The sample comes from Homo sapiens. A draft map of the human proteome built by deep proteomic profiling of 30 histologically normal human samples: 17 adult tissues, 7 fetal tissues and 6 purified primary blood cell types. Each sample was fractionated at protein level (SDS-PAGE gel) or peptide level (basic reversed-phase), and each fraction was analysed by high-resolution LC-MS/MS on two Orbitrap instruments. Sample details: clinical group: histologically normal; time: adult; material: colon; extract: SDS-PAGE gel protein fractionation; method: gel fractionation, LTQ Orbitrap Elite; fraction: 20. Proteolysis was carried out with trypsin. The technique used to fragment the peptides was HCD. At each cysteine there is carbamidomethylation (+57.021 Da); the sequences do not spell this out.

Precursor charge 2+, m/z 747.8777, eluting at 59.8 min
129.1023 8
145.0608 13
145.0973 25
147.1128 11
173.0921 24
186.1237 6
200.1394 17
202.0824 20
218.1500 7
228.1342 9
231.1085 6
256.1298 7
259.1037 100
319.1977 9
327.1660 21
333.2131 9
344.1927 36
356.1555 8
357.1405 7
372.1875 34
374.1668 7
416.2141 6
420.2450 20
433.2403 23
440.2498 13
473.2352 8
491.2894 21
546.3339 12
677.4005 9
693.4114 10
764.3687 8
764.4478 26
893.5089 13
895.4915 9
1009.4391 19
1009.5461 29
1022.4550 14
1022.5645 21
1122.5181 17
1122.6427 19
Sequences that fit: {"SGNIIN(deam)MSSVASSVK": 0.90}
Formula: C61H107N17O24S
Precursor neutral mass: 1493.741 Da
Residues whose order the peaks leave open: S1-G2, I5-A11, S13-V14
Peak identities: 259.1037 b3 | 344.1927 a4 | 372.1875 b4 | 420.2450 y4 | 145.0608 b2 | 147.1128 y1 | 333.2131 y3 | 129.1023 y1-H2O | 231.1085 a3
Further peaks fit a co-eluting peptide: TASNVEEAFINTAK, charge 2, m/z 747.88; its peaks: 173.0921 b2 | 218.1500 y2 | 319.1977 y3 | 374.1668 b4 | 433.2403 y4 | 473.2352 b5